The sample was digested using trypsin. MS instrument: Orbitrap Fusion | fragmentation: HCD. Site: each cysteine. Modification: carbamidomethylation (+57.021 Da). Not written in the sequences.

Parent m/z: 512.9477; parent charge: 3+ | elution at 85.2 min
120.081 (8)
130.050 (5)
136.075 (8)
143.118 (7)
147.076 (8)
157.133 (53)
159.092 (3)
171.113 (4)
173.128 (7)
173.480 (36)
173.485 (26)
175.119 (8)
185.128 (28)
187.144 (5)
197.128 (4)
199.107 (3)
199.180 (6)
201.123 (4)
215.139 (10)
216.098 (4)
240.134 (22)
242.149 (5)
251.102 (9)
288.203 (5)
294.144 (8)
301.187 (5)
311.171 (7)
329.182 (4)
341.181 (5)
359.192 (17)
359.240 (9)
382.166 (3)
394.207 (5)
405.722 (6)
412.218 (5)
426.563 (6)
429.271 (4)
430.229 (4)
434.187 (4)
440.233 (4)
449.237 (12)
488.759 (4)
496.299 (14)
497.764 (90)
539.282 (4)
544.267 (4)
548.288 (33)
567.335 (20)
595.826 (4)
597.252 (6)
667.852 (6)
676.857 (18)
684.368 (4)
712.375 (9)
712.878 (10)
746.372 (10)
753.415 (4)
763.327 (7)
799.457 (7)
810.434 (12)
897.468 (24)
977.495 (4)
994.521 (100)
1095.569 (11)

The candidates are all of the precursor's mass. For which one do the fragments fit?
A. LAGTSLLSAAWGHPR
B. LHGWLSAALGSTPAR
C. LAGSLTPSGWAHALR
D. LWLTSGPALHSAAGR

LAGSLTPSGWAHALR, choice C. Match counts for b and y ions: 8 for A, 2 for B, 19 for C and 2 for D.

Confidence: 99%
Peak labels: y1 (175.119); y2 (288.203); y3 (359.240); y4 (496.299); y5 (567.335); y6 (753.415); y7 (810.434); y7^2 (405.722); y8 (897.468); y8^2 (449.237); y9 (994.521); y9^2 (497.764); y10 (1095.569); y10^2 (548.288); y13^2 (676.857); y14^2 (712.375); b2 (185.128); b3 (242.149); b4 (329.182); y8-18^2 (440.233); y9-17 (977.495); y9-18^2 (488.759); y10-18^2 (539.282); y11-18^2 (595.826); y13-18^2 (667.852); b4-18 (311.171); a2 (157.133); a4 (301.187); internal TP-28 (171.113); internal SL-28 (173.128); internal LT-28 (187.144); internal LT-18 (197.128); internal TP (199.107); internal SL (201.123); internal LT (215.139); internal AGS (216.098); internal GSLT (359.192); immonium W (159.092); y14^2 M+1 (712.878)